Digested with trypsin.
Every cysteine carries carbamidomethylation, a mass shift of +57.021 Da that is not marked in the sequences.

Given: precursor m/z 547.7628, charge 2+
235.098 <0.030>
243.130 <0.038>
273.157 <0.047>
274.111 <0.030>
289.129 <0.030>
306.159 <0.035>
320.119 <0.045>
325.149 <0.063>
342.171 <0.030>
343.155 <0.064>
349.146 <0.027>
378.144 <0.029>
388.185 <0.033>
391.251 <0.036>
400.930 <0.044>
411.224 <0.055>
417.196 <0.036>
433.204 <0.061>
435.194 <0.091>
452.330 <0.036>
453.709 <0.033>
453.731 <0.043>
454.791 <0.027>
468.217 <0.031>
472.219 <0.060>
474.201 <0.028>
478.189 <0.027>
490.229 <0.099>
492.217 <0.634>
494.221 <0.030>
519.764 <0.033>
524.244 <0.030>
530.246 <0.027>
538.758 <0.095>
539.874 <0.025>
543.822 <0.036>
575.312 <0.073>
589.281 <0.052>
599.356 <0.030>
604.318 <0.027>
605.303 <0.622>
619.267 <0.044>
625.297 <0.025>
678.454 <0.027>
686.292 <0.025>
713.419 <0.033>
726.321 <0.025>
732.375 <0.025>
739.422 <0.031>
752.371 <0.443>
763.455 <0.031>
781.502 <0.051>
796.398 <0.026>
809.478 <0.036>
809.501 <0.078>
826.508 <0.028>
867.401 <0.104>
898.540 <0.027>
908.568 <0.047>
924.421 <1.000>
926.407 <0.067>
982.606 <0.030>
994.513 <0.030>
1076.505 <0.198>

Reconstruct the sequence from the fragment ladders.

Precursor (2+) at m/z 547.7628: neutral mass 1093.511 Da.

The y-ion series, read from the C-terminus, with a start of 19.018 (water plus a proton):
y2 306.159: +287.141 = a gap that may be M + R, or T + W (this step gives no order)
y3 435.194: +129.035 = E
y4 492.217: +57.023 = G
y5 605.303: +113.086 = L/I
y6 752.371: +147.068 = F
y7 867.401: +115.030 = D
y8 924.421: +57.020 = G
Taking the last y ion from MH+ leaves 170.10 = a gap that may be A + V, or G + L/I (this step gives no order)

b series, reading in from the N-terminus, initial value a proton (1.007):
b 343.155: +342.148 = a gap, not read here
b 490.229: +147.074 = F

These singly charged ions give only part of the sequence: [170.10 Da]GDFLGE[287.141 Da]. Each L may be isoleucine.

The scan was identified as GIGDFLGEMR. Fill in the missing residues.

GI weighs 170.106, for the gap of 170.10.
MR weighs 287.142, for the gap of 287.141.
Total: 1093.523 Da calculated, 1093.511 Da from the precursor.

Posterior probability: 99%
Peak annotations: 306.16: y2 | 435.19: y3 | 492.22: y4 | 605.30: y5 | 752.37: y6 | 867.40: y7 | 924.42: y8 | 343.16: b4 | 490.23: b5 | 289.13: y2-NH3 | 417.20: y3-H2O | 474.20: y4-H2O | 453.71: y8-H2O++ | 325.15: b4-H2O | 472.22: b5-H2O | 538.76: parent-H2O++ | 320.12: int. GDF | 433.20: int. IGDF